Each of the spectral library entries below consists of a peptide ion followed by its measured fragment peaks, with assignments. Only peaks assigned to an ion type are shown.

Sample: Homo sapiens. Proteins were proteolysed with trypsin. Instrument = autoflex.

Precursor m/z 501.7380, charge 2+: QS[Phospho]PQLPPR
268.065, 7 "a2"
272.175, 8 "y2"
296.060, 10 "b2"
352.196, 9 "y3-NH3"
369.225, 100 "y3"
482.305, 72 "y4"
492.732, 7 "parent-H2O²⁺"
504.144, 11 "b4-NH3"
593.338, 20 "y5-NH3"
610.367, 27 "y5"
634.252, 10 "b5"
707.411, 71 "y6"
776.432, 11 "y7-H3PO4"
Confidence in the match: 99%

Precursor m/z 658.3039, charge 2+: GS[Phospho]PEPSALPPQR
353.145, 14 "b4-H3PO4"
497.280, 32 "y4"
537.287, 5 "y10-H2O²⁺"
608.262, 13 "b7-H3PO4"
609.315, 100 "parent-H3PO4²⁺"
610.359, 8 "y5"
681.398, 12 "y6"
721.349, 26 "b8-H3PO4"
768.431, 10 "y7"
819.323, 6 "b8"
865.482, 92 "y8"
Confidence in the match: 99%

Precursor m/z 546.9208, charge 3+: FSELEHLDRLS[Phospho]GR
207.114, 6 "a2"
217.097, 10 "b2-H2O"
285.677, 4 "y5-H3PO4²⁺"
346.137, 9 "b3-H2O"
364.151, 6 "b3"
392.179, 4 "y6²⁺"
399.728, 8 "y7-H3PO4²⁺"
414.241, 5 "y4-H3PO4"
468.256, 19 "y8-H3PO4²⁺"
497.900, 10 "y12³⁺"
514.265, 32 "parent-H3PO4³⁺"
514.600, 36 "parent-H3PO4³⁺ iso1"
517.245, 8 "y8²⁺"
532.781, 32 "y9-H3PO4²⁺"
540.922, 4 "parent-H2O³⁺"
541.247, 6 "parent-NH3³⁺"
570.341, 5 "y5-H3PO4"
572.765, 6 "y9-H2O²⁺"
581.771, 3 "y9²⁺"
589.320, 45 "y10-H3PO4²⁺"
638.312, 18 "y10²⁺"
653.846, 82 "y11-H3PO4²⁺"
655.331, 3 "b11-H3PO4²⁺"
693.831, 5 "y11-H2O²⁺"
697.358, 100 "y12-H3PO4²⁺"
702.835, 21 "y11²⁺"
737.344, 13 "y12-H2O²⁺"
746.349, 42 "y12²⁺"
Confidence in the match: 99%